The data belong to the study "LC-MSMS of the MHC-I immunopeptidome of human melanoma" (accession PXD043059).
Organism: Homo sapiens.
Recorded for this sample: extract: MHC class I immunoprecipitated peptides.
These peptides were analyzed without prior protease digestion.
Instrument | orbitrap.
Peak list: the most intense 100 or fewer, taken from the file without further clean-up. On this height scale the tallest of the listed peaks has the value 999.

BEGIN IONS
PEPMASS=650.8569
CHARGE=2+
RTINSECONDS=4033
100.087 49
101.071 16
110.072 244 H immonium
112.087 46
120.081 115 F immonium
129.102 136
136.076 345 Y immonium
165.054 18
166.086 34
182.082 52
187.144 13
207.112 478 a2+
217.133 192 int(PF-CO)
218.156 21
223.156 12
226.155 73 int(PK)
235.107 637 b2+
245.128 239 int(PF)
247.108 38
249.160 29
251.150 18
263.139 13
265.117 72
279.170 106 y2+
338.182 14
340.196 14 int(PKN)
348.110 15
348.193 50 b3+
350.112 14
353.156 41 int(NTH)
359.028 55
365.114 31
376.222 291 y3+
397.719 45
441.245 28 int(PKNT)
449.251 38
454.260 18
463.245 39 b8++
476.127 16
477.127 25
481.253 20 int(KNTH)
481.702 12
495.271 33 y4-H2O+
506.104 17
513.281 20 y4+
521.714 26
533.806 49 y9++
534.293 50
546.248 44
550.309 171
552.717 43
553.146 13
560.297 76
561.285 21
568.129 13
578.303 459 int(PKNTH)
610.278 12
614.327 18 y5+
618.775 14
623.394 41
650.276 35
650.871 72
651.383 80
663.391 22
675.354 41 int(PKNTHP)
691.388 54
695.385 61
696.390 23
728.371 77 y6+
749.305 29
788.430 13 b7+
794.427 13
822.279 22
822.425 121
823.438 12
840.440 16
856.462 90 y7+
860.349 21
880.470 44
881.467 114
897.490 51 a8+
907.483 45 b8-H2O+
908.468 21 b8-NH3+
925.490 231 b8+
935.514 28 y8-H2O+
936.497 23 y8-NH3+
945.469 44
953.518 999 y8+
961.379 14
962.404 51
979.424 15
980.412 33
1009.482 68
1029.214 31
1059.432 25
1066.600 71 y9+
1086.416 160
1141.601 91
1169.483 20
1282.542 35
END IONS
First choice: AYLPKNTHPFL
Confidence: secure
Modifications: none; Chemical formula: C63H93N15O15; Protein match: DNA mismatch repair protein Mlh1 (MLH1, P40692); Residues: 282-292; Protein's organism: Homo sapiens